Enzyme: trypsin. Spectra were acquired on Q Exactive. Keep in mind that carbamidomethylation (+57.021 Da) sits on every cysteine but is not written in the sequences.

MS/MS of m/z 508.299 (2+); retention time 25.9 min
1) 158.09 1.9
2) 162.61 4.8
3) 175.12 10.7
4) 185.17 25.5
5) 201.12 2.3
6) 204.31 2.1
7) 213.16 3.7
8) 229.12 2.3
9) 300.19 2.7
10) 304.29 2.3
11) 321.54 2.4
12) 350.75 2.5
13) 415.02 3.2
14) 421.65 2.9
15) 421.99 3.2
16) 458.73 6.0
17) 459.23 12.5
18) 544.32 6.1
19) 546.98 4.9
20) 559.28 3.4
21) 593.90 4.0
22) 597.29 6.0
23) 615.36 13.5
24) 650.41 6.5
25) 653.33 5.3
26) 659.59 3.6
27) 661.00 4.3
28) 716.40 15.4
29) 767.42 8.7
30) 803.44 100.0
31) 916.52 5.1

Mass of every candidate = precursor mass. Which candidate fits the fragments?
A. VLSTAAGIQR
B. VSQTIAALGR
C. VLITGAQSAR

Choice A, VLSTAAGIQR.

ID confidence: confident, 99%
Annotation: y_1 = 175.12, y_5 = 544.32, y_6 = 615.36, y_7 = 716.40, y_8 = 803.44, y_9 = 916.52, b_2 = 213.16, b_3 = 300.19, y_1-NH3 = 158.09, a_2 = 185.17, internal-LS = 201.12